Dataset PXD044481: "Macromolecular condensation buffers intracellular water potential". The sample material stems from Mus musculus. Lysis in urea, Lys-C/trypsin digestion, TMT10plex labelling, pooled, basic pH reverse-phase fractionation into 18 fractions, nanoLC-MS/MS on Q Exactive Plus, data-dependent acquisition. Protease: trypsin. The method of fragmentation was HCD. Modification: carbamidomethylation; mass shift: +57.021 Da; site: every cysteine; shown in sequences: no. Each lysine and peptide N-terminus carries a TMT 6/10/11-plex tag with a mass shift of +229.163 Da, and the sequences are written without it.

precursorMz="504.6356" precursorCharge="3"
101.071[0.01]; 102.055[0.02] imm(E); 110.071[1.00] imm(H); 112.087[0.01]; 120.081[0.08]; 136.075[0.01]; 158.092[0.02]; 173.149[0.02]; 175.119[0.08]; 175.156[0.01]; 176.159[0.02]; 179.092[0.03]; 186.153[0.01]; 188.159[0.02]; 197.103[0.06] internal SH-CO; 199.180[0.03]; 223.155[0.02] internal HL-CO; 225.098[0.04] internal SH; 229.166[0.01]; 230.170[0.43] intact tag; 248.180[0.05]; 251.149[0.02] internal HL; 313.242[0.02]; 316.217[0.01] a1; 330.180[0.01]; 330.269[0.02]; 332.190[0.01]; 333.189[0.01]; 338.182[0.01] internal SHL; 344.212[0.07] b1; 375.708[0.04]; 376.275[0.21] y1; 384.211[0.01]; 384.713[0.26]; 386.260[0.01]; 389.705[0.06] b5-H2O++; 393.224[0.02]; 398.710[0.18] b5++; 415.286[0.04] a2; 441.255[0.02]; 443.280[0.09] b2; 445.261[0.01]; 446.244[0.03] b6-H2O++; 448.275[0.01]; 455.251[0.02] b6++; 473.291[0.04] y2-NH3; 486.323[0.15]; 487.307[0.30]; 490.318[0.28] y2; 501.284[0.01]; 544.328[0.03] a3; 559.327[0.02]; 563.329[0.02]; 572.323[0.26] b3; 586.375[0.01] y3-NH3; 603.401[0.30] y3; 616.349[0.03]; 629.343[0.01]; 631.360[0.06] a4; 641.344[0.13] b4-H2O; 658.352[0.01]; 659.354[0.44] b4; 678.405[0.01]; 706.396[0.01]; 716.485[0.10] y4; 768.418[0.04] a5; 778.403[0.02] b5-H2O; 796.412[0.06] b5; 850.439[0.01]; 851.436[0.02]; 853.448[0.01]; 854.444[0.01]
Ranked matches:
1. NVESHLLNK	0.99
Modifications: only the fixed ones